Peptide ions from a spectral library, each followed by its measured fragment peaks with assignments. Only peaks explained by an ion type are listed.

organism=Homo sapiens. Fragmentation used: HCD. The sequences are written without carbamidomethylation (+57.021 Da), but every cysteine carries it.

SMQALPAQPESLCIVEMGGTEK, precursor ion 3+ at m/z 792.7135
169.097 14 PA internal
191.084 11 a2
199.107 13 PE-CO internal
200.103 15 QA internal
201.122 18 SL internal
219.080 16 b2
227.101 15 PE internal
246.126 12 y5^2
258.143 10 y2-H2O
260.106 10 MQ internal
297.156 100 PAQ internal
313.187 11 QAL internal
314.131 10 PES internal
347.136 48 b3
400.166 19 b4-H2O
418.176 85 b4
491.244 61 y5
531.257 57 b5
622.283 42 y6
733.319 15 y7-H2O
751.327 66 y7
850.393 91 y8
946.447 16 y9-NH3
963.473 49 y9
1123.510 57 y10
1323.615 19 y12
1549.724 74 y14
Certainty: 99%

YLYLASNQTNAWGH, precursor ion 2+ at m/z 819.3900
110.072 16 imm H
136.077 76 imm Y
156.078 19 y1
195.090 3 y2-H2O
202.083 2 SN internal
213.100 21 y2
230.115 3 QT internal
249.161 100 a2
277.156 80 b2
348.193 19 YLA internal
399.181 19 y3
440.220 23 b3
470.220 7 y4
584.261 5 y5
685.306 16 y6
796.347 9 y7-NH3
927.419 10 y8
997.425 4 y9-NH3
1014.445 18 y9
1085.481 20 y10
1198.563 8 y11
Certainty: 99%

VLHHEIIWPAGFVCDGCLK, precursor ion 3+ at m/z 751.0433
159.091 67 imm W
169.097 20 PA internal
226.118 21 PAG internal
267.109 6 HE internal
275.124 5 HH internal
333.086 5 CDG internal
350.218 18 b3
426.191 5 y7^2
477.249 36 y4
487.279 5 b4
514.787 25 b8^2
517.250 5 LHHE internal
563.311 20 b9^2
592.273 13 y5
598.832 5 b10^2
599.332 5 b10^2 M+1
612.279 47 y11^2
616.320 35 b5
618.338 18 b11-H2O^2
729.398 57 b6
842.487 100 b7
851.372 40 y7
998.437 18 y8
1028.566 57 b8
1055.461 70 y9
1126.504 35 y10
1223.552 71 y11
Certainty: 99%